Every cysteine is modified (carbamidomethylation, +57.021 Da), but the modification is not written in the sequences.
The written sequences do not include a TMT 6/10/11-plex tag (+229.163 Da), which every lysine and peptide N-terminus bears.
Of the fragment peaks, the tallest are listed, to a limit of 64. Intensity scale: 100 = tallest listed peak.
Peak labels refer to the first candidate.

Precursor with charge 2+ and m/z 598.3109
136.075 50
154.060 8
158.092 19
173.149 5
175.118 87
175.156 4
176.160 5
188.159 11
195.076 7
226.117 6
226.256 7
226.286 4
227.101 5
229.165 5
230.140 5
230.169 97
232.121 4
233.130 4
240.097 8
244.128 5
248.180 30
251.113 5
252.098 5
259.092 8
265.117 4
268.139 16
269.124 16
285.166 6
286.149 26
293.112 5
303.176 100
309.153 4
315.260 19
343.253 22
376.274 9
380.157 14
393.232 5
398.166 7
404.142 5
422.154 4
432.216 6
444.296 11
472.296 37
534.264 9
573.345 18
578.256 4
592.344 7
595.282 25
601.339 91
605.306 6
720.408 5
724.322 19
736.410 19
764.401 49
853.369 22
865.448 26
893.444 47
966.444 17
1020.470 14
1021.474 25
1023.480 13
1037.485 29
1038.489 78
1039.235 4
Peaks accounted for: y1 at 175.118, y2 at 303.176, y3 at 432.216, y4 at 595.282, y5 at 724.322, y6 at 853.369, b1 at 343.253, b2 at 472.296, b3 at 601.339, b4 at 764.401, b5 at 893.444, y1-NH3 at 158.092, y2-H2O at 285.166, y2-NH3 at 286.149, y4-NH3 at 578.256, a1 at 315.260, a2 at 444.296, a3 at 573.345, a4 at 736.410, a5 at 865.448, internal EE at 259.092, internal EY-CO at 265.117, internal EY at 293.112, internal EEY-H2O at 404.142, internal EEY at 422.154, immonium Y at 136.075, intact tag at 230.169
Peptide matches:
1. LEEYEQR - 99%
Modified residues: only the fixed ones
Elemental formula: C49[13C]4H83N12[15N]O18
Precursor error: -0.9 ppm
Share of listed intensity explained: 67%
Backbone bonds with an ion: 6 of 6
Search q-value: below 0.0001
Source protein: Microtubule-actin cross-linking factor 1, isoforms 1/2/3/4/5 (MACF1, Q9UPN3)
Protein positions: 1060-1066
Organism: Homo sapiens
Observed mass: 1194.607 Da

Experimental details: Taxon: Homo sapiens. The study examines how the kinase MST4 drives osteosarcoma cell proliferation. SaOS-2 osteosarcoma cells overexpressing MST4 were compared with empty-vector control cells (three dish replicates each) by TMT-labelled quantitative proteomics, with follow-up PRM validation and siRNA knockdown of candidate proteins. Protease used: trypsin. Spectra from Orbitrap Fusion, fragmentation method HCD.